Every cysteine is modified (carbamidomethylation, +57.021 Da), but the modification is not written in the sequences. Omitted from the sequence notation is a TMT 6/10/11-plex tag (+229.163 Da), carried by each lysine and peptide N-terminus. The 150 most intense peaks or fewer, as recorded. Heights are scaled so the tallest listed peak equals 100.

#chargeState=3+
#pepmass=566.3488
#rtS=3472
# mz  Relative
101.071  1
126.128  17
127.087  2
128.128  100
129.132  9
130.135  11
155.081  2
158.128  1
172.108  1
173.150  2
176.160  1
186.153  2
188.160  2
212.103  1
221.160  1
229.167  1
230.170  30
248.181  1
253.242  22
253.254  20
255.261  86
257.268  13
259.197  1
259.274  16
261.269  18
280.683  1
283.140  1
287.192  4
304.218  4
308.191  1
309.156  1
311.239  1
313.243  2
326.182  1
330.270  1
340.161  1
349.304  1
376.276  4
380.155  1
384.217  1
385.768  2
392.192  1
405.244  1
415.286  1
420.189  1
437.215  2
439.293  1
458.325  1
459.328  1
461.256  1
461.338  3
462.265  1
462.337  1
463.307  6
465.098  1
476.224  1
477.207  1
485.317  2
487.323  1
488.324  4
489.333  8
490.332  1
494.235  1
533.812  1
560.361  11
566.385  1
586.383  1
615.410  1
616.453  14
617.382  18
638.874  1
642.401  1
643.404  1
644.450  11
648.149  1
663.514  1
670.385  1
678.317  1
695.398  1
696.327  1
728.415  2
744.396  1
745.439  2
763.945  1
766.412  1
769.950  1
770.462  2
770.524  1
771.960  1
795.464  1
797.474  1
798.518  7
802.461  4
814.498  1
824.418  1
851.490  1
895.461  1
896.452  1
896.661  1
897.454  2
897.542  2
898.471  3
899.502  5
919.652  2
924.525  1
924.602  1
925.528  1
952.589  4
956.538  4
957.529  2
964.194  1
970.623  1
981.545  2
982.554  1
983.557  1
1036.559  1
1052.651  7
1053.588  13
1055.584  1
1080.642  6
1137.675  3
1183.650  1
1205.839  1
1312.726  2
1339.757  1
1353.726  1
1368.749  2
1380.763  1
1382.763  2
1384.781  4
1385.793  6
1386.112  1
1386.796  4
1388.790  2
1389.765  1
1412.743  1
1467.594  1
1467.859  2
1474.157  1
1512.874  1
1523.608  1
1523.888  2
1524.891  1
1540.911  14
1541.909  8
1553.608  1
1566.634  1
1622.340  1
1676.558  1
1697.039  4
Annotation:
immonium Q	101.071
reporter	126.128
reporter	128.128
reporter	129.132
reporter	130.135
internal-GPG	212.103
whole tag	230.170
a1	259.197
y3(2+)	280.683
internal-PGQ	283.140
b1	287.192
internal-PGPG	309.156
internal-GPGQ	340.161
y1	376.276
internal-PGPGQ	437.215
y2	463.307
internal-PGPGQG	494.235
y3	560.361
a2	616.453
y4	617.382
b2	644.450
y5-NH3	728.415
y5	745.439
a4	770.524
b4	798.518
y6	802.461
a6	924.602
b6	952.589
y8	956.538
y9-NH3	1036.559
y9	1053.588
b8	1137.675
precursor	1697.039
Top hit: GKPGPGQGPSK
Probability: 99%
Modified residues: only the fixed ones
Elemental formula: C67[13C]12H132N17[15N]3O20
Monoisotopic mass: 1696.0240 Da
Precursor mass error: +0.3 ppm
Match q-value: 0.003
From protein: Uncharacterized protein (MGAL_10B055462, A0A8B6GZE3)
Location: 332-342
Organism: Mytilus galloprovincialis
Order not fixed by the main ion series: none

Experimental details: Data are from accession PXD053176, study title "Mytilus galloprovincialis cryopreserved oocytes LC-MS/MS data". Sample from Mytilus galloprovincialis. Recorded for this sample: material: oocytes; multiplexed conditions: seawater control, DMSO 1.5 M, ethylene glycol 1.5 M, each cryoprotectant with flash freezing or monitored slow freezing; fraction: 7. The sample was digested using trypsin. Run on LTQ Orbitrap Elite.